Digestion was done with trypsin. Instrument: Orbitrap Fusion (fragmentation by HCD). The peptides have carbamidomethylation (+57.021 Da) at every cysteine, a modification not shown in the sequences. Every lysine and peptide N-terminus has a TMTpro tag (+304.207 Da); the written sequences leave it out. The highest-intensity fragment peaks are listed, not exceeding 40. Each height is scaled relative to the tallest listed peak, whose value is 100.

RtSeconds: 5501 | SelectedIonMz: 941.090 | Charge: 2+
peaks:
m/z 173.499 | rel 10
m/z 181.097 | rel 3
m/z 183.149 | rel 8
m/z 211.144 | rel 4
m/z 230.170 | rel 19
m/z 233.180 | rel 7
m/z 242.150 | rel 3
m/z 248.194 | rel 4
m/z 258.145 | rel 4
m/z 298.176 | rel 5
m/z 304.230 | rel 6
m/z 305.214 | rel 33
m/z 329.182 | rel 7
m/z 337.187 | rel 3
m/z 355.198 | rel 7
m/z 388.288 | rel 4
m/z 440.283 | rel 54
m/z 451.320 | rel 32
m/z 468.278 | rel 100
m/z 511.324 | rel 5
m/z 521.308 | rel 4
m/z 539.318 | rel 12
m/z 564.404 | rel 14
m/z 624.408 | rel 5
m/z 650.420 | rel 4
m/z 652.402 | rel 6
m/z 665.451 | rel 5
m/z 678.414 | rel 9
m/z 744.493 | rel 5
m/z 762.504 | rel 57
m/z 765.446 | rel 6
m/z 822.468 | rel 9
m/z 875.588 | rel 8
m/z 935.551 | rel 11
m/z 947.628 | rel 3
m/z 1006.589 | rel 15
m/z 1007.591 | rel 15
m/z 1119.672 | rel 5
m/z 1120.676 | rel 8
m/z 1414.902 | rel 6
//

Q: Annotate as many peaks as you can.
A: internal PL-28 (183.149), internal PL (211.144), internal GLA (242.150), internal LSG (258.145), internal PLS (298.176), whole tag (305.214), internal SGLA (329.182), internal PLSG (355.198), a1 (440.283), y1 (451.320), b1 (468.278), internal PLSGLA (539.318), y2 (564.404), a3 (650.420), y3 (665.451), b3 (678.414), y4-18 (744.493), y4 (762.504), b4 (765.446), b5 (822.468), y5 (875.588), b6 (935.551), b7 (1006.589), b7 isotope (1007.591), b8 (1119.672)

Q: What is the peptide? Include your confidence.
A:
1) YPLSGLALPTLK [near certain]